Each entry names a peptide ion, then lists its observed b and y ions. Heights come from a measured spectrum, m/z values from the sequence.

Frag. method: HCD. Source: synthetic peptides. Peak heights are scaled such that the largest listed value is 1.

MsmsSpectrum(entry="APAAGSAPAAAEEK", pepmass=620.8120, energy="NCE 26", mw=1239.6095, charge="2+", m_z=[147.113,169.097,240.134,276.155,311.171,368.193,405.198,437.219,455.225,476.235,501.249,526.262,536.767,547.272,585.293,618.309,623.315,694.352,715.362,765.389,786.399,836.426,873.431,930.453,965.469,1001.490,1072.527,1094.511,1169.580], I=[0.062,0.319,0.462,0.113,0.441,0.134,0.080,0.075,0.122,0.084,0.014,0.254,0.040,0.047,1.000,0.018,0.009,0.027,0.567,0.051,0.192,0.044,0.200,0.626,0.062,0.341,0.331,0.037,0.009], annotation=["y1","b2","b3","y2","b4","b5","y3","y9(2+)","b6","y4","y11(2+)","b7","y12(2+)","y5","y13(2+)","y6","b8","b9","y7","b10","y8","b11","y9","y10","b12","y11","y12","b13","y13"])

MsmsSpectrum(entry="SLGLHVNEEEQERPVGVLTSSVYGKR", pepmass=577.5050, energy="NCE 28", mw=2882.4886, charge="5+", m_z=[175.119,201.123,237.138,258.145,262.153,311.687,355.203,360.235,398.719,449.243,490.246,505.785,523.299,549.977,583.830,592.664,622.367,625.318,635.678,678.692,709.399,721.399,759.721,761.368,792.743,796.431,838.430,887.940,897.479,937.474,979.484], I=[0.146,1.000,0.061,0.070,0.136,0.088,0.211,0.293,0.421,0.470,0.063,0.263,0.913,0.085,0.120,0.280,0.281,0.094,0.238,0.086,0.442,0.089,0.315,0.097,0.291,0.530,0.331,0.126,0.376,0.167,0.120], annotation=["y1","b2","y6(3+)","b3","y4(2+)","y5(2+)","y6(2+)","y3","y7(2+)","y8(2+)","b9(2+)","y9(2+)","y4","y15(3+)","y11(2+)","y16(3+)","y5","b17(3+)","y17(3+)","y18(3+)","y6","b7","y20(3+)","b13(2+)","y21(3+)","y7","y22(3+)","b16(2+)","y8","b17(2+)","b9"])

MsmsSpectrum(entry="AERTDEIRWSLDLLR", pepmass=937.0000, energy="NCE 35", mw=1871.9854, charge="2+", m_z=[175.119,201.087,288.203,357.188,401.287,458.236,486.249,516.314,573.263,586.351,629.398,650.872,702.305,708.386,716.430,736.860,758.910,793.402,815.389,836.960,849.944,901.481,902.509,971.490,1058.611,1171.695,1300.737,1357.686,1472.713], I=[0.468,0.046,0.070,0.104,1.000,0.035,0.024,0.069,0.520,0.054,0.026,0.100,0.157,0.019,0.061,0.426,0.078,0.095,0.034,0.184,0.251,0.039,0.166,0.021,0.030,0.062,0.107,0.026,0.128], annotation=["y1","b2","y2","b3","y3","b4","b8(2+)","y4","b5","y9(2+)","y5","y10(2+)","b6","y11(2+)","y6","b12(2+)","y12(2+)","b13(2+)","b7","y13(2+)","b14(2+)","y14(2+)","y7","b8","y8","y9","y10","b11","b12"])

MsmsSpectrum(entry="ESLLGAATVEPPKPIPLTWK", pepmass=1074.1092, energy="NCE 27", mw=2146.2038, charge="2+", m_z=[147.113,330.166,333.192,434.240,571.309,642.346,644.377,753.440,788.958,842.462,852.988,854.513,909.530,971.504,1176.714,1305.757,1404.825,1503.842,1505.873,1576.910,1704.968], I=[0.088,0.140,0.097,0.096,0.096,0.155,0.362,0.117,0.046,0.073,0.136,0.171,0.060,0.164,1.000,0.305,0.154,0.093,0.205,0.128,0.087], annotation=["y1","b3","y2","y3","b6","b7","y5","y13(2+)","y14(2+)","b9","y16(2+)","y7","y17(2+)","b10","y10","y11","y12","b15","y13","y14","y16"])

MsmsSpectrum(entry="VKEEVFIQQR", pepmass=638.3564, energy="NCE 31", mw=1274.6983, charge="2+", m_z=[175.119,228.171,303.178,357.213,431.236,486.256,544.320,585.324,588.822,691.389,732.393,790.457,845.477,919.500,973.535,1048.542,1101.594,1176.637], I=[0.045,0.181,0.036,0.120,0.118,0.074,0.141,0.042,0.377,0.438,0.023,0.268,0.019,0.371,0.003,1.000,0.002,0.017], annotation=["y1","b2","y2","b3","y3","b4","y4","b5","y9(2+)","y5","b6","y6","b7","y7","b8","y8","b9","y9"])

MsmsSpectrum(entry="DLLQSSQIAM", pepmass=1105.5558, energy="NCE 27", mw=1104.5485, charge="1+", m_z=[150.058,221.095,229.118,334.180,342.202,462.238,470.261,549.270,557.293,636.302,644.325,764.361,772.384,877.445,885.468,956.505], I=[0.028,0.048,0.417,0.049,0.621,0.116,0.656,0.044,0.786,0.051,0.419,0.094,0.799,0.057,1.000,0.264], annotation=["y1","y2","b2","y3","b3","y4","b4","y5","b5","y6","b6","y7","b7","y8","b8","b9"])

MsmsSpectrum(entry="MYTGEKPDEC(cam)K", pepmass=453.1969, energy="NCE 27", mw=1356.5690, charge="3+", m_z=[147.113,295.111,307.143,324.637,355.663,388.684,396.159,404.189,436.186,453.205,481.716,532.240,551.213,613.772,648.266,710.318,776.361,905.403,962.425,1063.472], I=[0.091,0.091,0.145,0.032,0.032,0.038,0.013,0.030,0.054,0.061,0.214,1.000,0.025,0.486,0.314,0.010,0.055,0.014,0.069,0.012], annotation=["y1","b2","y2","y5(2+)","b6(2+)","y6(2+)","b3","b7(2+)","y3","y7(2+)","y8(2+)","y9(2+)","y4","y10(2+)","y5","b6","y6","y7","y8","y9"])

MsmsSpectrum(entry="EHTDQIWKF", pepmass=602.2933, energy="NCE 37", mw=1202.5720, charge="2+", m_z=[166.086,267.109,294.181,368.156,480.261,483.183,611.242,724.326,937.478], I=[0.468,1.000,0.812,0.113,0.178,0.177,0.637,0.360,0.097], annotation=["y1","b2","y2","b3","y3","b4","b5","b6","y7"])

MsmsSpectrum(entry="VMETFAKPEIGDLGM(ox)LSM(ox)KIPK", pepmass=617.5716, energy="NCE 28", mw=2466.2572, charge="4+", m_z=[147.113,231.116,244.166,360.159,490.269,518.780,554.293,575.322,620.670,661.346,669.693,703.376,717.888,719.412,746.390,790.070,830.936,894.984], I=[0.065,0.331,0.386,0.097,0.022,0.049,0.129,0.262,0.029,0.072,0.171,0.364,0.026,0.116,1.000,0.439,0.249,0.040], annotation=["y1","b2","y2","b3","y8(2+)","y9(2+)","y15(3+)","y10(2+)","y17(3+)","y12(2+)","y18(3+)","y19(3+)","y13(2+)","y6","y20(3+)","y21(3+)","y15(2+)","y16(2+)"])

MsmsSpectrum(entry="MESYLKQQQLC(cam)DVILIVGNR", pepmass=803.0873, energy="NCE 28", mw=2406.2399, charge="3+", m_z=[175.119,261.090,346.183,348.122,445.252,558.336,568.774,624.270,625.316,705.331,762.845,784.504,812.379,868.921,883.572,892.496,949.038,998.599,1008.482,1074.086,1136.541,1158.630,1249.625,1271.714], I=[0.125,0.477,0.528,0.123,0.853,0.992,0.176,0.179,0.133,0.104,0.494,1.000,0.371,0.302,0.187,0.242,0.214,0.396,0.223,0.384,0.200,0.429,0.128,0.229], annotation=["y1","b2","y3","b3","y4","y5","b9(2+)","b5","b10(2+)","b11(2+)","b12(2+)","y7","b13(2+)","b14(2+)","y8","y15(2+)","y16(2+)","y9","b8","y18(2+)","b9","y10","b10","y11"])

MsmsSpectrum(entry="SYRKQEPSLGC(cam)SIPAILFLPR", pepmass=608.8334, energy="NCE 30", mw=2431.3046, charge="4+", m_z=[175.119,251.103,266.666,272.172,323.208,379.750,382.868,385.256,396.704,407.204,436.212,463.795,465.222,488.746,502.917,532.324,535.268,545.288,558.947,573.799,596.642,645.408,653.814,663.357,697.330,753.872,758.492,792.400,802.398,837.917,889.453,894.459,926.582,951.001,976.485,1024.535,1089.569,1146.590,1506.737], I=[0.034,0.012,0.019,0.175,0.073,0.022,0.026,0.292,0.008,0.051,0.009,0.700,0.013,0.036,0.009,1.000,0.016,0.075,0.013,0.100,0.009,0.643,0.170,0.024,0.629,0.599,0.256,0.052,0.017,0.381,0.007,0.180,0.634,0.032,0.008,0.004,0.015,0.007,0.012], annotation=["y1","b2","y4(2+)","y2","y5(2+)","y6(2+)","b10(3+)","y3","b6(2+)","b3","b11(3+)","y8(2+)","b12(3+)","b8(2+)","b13(3+)","y4","b14(3+)","b9(2+)","b15(3+)","b10(2+)","b16(3+)","y5","b11(2+)","b5","b12(2+)","b13(2+)","y6","b6","b14(2+)","b15(2+)","b7","b16(2+)","y8","b17(2+)","b8","b18(2+)","b9","b10","b13"])